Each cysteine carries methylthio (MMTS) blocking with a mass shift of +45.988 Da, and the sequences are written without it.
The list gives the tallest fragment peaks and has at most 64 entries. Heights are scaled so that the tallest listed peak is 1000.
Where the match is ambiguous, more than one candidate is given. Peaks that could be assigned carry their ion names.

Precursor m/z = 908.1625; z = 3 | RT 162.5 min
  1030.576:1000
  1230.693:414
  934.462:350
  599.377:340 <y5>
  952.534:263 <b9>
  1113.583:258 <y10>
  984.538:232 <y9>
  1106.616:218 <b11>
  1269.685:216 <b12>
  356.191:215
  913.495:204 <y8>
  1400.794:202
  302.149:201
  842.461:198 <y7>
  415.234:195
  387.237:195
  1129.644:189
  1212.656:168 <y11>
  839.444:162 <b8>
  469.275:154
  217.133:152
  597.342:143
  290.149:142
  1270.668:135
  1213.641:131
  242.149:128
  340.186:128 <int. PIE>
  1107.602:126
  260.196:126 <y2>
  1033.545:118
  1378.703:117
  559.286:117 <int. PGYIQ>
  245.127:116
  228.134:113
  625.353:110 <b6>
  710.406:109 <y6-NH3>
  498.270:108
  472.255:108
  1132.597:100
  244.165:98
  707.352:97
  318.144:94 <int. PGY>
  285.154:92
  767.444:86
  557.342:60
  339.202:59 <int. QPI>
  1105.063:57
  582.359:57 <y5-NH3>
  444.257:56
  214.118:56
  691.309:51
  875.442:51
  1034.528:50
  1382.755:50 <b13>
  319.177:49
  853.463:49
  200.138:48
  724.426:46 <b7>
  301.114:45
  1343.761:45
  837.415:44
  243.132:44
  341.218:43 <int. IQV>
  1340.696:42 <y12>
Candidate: VPDLSLVDLPGYIQVEAADQPIELK [90%]
Modified residues: none; Calculated mass: 2721.4477 Da; Mass error: +6.6 ppm; Backbone bonds with an ion: 14 of 24; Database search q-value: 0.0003; Protein match: Dynamin-like GTPase MGM1, mitochondrial (MGM1, P32266); Location: 310-334; Species: Saccharomyces cerevisiae; Neutral mass: 2721.466 Da; Residues the ladder does not order: V1-L6, P10-G11, D19-Q20, P21-E23, L24-K25

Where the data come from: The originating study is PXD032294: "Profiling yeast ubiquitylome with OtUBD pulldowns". The sample was prepared from Saccharomyces cerevisiae. Sample details: material: whole cell lysate, affinity pulldown eluate; medium: YPD; time: mid-exponential phase. Cleavage enzyme: trypsin. The spectra were recorded on Q Exactive.